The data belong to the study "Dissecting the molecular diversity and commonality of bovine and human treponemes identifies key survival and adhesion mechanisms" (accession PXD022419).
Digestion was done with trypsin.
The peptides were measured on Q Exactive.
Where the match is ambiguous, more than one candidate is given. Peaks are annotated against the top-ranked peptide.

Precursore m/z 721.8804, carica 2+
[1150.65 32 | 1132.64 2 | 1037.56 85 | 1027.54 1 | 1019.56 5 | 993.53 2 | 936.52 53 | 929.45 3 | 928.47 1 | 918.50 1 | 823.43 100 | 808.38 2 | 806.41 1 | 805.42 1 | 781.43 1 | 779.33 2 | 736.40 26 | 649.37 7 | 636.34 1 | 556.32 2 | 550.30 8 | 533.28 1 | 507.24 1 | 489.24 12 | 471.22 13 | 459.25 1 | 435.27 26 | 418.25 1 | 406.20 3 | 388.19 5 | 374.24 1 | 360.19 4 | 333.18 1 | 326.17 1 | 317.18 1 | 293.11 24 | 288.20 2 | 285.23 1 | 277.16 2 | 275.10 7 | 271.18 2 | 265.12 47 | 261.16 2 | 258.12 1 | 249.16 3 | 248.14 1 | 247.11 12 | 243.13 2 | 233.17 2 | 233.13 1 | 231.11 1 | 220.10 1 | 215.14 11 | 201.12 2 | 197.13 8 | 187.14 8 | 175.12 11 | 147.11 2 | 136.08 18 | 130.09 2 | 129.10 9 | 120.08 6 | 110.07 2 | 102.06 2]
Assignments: y1 +R 175.12; y2 +I 288.20; y3 +F 435.27; y4 +D 550.30; y5 +V 649.37; y6 +S 736.40; y7 +S 823.43; y8 +L 936.52; y9 +T 1037.56; y10 +L 1150.65; b2 +EY 293.11; b3 +L 406.20; b4 +T 507.24; y2-NH3 271.18; y3-NH3 418.25; y4-NH3 533.28; y6-NH3++ 360.19; y7-H2O 805.42; y7-NH3 806.41; y8-H2O 918.50; y9-H2O 1019.56; y10-H2O 1132.64; b2-H2O 275.10; b3-H2O 388.19; b4-H2O 489.24; a1 102.06; a2 265.12; internal-LT-CO 187.14; internal-LT-H2O 197.13; internal-LS 201.12; internal-LT 215.14; internal-FI-CO 233.17; internal-YL-CO 249.16; internal-FI 261.16; internal-YL 277.16; immonium F 120.08; immonium Y 136.08
Top candidate: EYLTLSSVDFIR - 0.99
PTMs: none; Chemical formula: C66H103N15O21; Calculated mass: 1441.7453 Da; Explained intensity: 88%; Bonds covered: 10 of 11; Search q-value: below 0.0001; Source protein: Tetratricopeptide repeat protein (FUT82_07440, A0A0B7H114); Position in protein: 332-343; Measured neutral mass: 1441.746 Da